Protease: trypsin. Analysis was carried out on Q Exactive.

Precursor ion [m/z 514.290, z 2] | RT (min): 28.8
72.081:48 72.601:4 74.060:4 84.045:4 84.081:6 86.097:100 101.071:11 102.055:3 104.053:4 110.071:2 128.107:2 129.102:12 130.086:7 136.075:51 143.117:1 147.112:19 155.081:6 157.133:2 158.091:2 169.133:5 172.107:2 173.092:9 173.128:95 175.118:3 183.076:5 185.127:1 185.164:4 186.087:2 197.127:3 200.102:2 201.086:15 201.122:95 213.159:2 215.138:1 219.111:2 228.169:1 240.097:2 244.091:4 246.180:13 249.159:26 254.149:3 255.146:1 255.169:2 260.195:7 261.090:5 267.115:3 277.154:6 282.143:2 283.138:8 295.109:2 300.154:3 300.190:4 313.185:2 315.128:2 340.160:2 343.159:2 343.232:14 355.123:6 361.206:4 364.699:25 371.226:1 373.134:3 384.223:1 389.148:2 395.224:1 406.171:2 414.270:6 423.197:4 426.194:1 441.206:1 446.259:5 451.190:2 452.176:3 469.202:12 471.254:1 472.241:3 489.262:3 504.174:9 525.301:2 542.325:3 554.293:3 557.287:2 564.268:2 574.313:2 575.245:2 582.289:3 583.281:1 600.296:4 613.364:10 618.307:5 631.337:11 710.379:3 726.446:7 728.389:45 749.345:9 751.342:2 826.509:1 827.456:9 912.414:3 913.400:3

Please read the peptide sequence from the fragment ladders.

A precursor at m/z 514.290 with charge 2+ means a neutral mass of 1026.565 Da.

From the C-terminus, the y series, with water plus one proton (19.018) as its origin:
y1 147.112: +128.094 = K
y2 260.195: +113.083 = L/I
y? 446.259: +186.064 = a gap that could be W, or A + D, or E + G
y? 574.313: +128.054 = Q
y? 631.337: +57.024 = G
y? 728.389: +97.052 = P
y? 827.456: +99.067 = V
End of the y ladder to MH+: 200.12 = a gap that could be L/I + S, or T + V

b series, reading in from the N-terminus, initial value a proton (1.007):
b2 201.122: +200.115 = a gap that could be L/I + S, or T + V
b3 300.190: +99.068 = V

The steps fix <200.115>VPGQ<186.064>LK, where a mass stands for residues that they leave open. Mass does not tell L from I, so L stands for either.

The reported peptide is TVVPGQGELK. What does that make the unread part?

Gap 200.115 -> TV (200.116)
Gap 186.064 -> GE (186.064)
Its calculated mass is 1026.571 Da, and the precursor gives 1026.565.

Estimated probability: 0.99
Peak annotations: L/I immonium (86.097); a2 (173.128); b2 (201.122); V immonium (72.081); y7 (728.389); y7(2+) (364.699); y1 (147.112); y1-18 (129.102); int. PGQGE (469.202); y6 (631.337); Q immonium (101.071); y8 (827.456); int. PGQ (283.138); y1-17 (130.086); y2 (260.195); int. PG (155.081); K-17 immonium (84.081); int. VP-28 (169.133); y4 (446.259); E-18 immonium (84.045); a1 (74.060); b3 (300.190); int. VP (197.127); int. GEL (300.154); int. PGQGEL (582.289); y7-18 (710.379); E immonium (102.055); int. VPG (254.149); int. GEL-18 (282.143); y5 (574.313); int. PGQG (340.160); y5-17 (557.287); int. QGE (315.128); int. GQ (186.087); int. GQ-28 (158.091); y3-18 (371.226)
Likely co-fragmented peptide: IYMEQDVK, charge 2, m/z 513.25; its peaks: y2 (246.180); b2 (277.154); y3 (361.206); y4 (489.262); y5 (618.307); y6 (749.345); y7 (912.414)